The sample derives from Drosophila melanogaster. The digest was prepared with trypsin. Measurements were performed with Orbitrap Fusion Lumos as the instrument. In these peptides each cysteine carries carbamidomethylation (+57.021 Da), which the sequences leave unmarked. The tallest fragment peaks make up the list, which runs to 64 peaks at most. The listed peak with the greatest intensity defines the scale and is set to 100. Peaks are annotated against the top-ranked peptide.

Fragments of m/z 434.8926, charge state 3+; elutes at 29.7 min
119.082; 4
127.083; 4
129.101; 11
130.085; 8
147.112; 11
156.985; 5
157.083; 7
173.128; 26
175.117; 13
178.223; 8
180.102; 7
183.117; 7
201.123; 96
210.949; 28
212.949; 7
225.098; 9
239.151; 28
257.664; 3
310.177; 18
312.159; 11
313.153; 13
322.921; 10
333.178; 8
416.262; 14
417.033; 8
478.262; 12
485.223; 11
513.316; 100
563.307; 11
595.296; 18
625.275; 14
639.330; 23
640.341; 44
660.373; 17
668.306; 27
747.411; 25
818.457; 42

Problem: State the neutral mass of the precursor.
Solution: (m/z − 1.00728) × 3 = 1301.656 Da.

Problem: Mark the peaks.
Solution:
175.117 → y1 +R
416.262 → y3 +QL
513.316 → y4 +P
747.411 → y6 +SF
818.457 → y7 +A
478.262 → y8++ +H
595.296 → y10++ +M(+15.99)S
485.223 → b4
625.275 → b6-H2O

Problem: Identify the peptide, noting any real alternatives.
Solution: IM(+15.99)SHASFPQLR (0.99)

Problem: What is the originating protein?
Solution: Annexin B10 (AnxB10, P22465), residues 198 to 208.

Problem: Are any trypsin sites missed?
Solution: Count: 0.

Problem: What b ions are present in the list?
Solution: b4.

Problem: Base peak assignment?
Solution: m/z 513.316 corresponds to y4, i.e. the last 4 residues (PQLR), charge 1+.